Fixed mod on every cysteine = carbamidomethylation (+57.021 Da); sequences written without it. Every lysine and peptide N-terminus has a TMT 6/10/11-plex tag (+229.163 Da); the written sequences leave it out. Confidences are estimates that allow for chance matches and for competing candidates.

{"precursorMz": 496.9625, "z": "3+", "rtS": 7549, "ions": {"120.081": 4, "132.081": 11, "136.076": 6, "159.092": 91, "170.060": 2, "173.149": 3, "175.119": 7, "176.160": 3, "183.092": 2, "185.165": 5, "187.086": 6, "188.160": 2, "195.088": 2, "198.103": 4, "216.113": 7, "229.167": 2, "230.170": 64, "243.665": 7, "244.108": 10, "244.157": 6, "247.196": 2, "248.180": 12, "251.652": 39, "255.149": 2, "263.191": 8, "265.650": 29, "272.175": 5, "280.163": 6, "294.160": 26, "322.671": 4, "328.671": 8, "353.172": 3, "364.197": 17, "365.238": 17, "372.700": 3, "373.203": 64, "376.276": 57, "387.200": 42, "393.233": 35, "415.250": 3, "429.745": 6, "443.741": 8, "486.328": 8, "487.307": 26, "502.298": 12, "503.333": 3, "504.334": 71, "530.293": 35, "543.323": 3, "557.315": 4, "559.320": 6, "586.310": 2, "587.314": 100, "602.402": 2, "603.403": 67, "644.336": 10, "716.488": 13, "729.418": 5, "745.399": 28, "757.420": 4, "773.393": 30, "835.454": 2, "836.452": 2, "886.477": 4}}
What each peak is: 587.31 [b(3)] | 159.09 [W immonium] | 504.33 [y(2)] | 603.40 [y(3)] | 230.17 [whole tag] | 376.28 [y(1)] | 387.20 [b(4)^2] | 393.23 [b(1)] | 530.29 [b(2)] | 773.39 [b(4)] | 265.65 [b(2)^2] | 745.40 [a(4)] | 487.31 [y(2)-NH3] | 294.16 [b(3)^2] | 365.24 [a(1)] | 716.49 [y(4)] | 502.30 [a(2)] | 244.11 [internal GW] | 443.74 [b(5)^2] | 216.11 [internal GW-CO] | 136.08 [Y immonium] | 559.32 [a(3)] | 244.16 [y(2)-NH3^2] | 886.48 [b(5)] | 195.09 [internal HG]
Candidate sequences:
* YHGWIVQK (0.99)
Chemical formula: C66[13C]8H111N15[15N]2O15
Explained intensity: 74%
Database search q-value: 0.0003
Protein: Glycolipid transfer protein (GLTP, Q9NZD2)
Position in protein: 139-146
Protein's organism: Homo sapiens

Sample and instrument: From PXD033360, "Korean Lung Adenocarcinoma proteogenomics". The sample analysed here came from Homo sapiens. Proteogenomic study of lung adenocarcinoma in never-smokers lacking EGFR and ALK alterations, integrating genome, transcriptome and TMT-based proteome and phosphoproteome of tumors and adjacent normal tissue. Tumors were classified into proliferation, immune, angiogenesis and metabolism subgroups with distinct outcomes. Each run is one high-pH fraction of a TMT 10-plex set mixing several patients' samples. Conditions of this sample: material: lung tissue; clinical group: never-smoker lung adenocarcinoma without EGFR or ALK alteration; extract: tryptic peptides, high-pH reversed-phase fraction, global proteome; fraction: 22. For digestion, trypsin was used. The measurements used Q Exactive as the mass spectrometer and HCD for fragmentation.